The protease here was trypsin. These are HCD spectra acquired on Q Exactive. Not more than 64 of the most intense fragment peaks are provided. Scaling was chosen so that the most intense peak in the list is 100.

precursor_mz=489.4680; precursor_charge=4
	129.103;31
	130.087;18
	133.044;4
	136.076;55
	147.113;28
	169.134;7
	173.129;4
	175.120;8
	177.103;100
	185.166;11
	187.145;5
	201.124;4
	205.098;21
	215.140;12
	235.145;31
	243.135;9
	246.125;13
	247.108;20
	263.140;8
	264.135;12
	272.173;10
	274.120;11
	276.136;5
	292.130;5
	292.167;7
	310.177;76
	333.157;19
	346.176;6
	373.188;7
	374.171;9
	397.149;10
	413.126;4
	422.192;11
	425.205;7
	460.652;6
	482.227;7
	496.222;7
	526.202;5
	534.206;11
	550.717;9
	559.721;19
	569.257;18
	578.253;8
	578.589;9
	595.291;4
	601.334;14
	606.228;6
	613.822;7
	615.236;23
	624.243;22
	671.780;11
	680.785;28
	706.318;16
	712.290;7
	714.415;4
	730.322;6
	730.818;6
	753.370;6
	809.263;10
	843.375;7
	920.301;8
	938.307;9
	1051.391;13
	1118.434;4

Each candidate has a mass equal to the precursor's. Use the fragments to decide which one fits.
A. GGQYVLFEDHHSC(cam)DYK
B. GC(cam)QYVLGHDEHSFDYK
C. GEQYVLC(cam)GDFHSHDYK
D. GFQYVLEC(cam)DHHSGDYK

Answer: D
Matching the b and y ions to the spectrum gives 3 for A, 3 for B, 3 for C and 17 for D.

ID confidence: firm
Peak identities: 147.11 y1; 310.18 y2; 425.21 y3; 482.23 y4; 569.26 y5; 706.32 y6; 843.38 y7; 422.19 y7^2; 1118.43 y9; 559.72 y9^2; 624.24 y10^2; 680.79 y11^2; 730.32 y12^2; 205.10 b2; 333.16 b3; 496.22 b4; 595.29 b5; 129.10 y1-18; 130.09 y1-17; 292.17 y2-18; 550.72 y9-18^2; 615.24 y10-18^2; 671.78 y11-18^2; 177.10 a2; 215.14 int LE-28; 235.15 int YV-28; 243.14 int LE; 263.14 int YV; 264.14 int QY-28; 276.14 int FQ; 292.13 int QY; 397.15 int HSGD; 413.13 int C(cam)DH; 133.04 immonium C(cam); 136.08 immonium Y; 730.82 y12^2 13C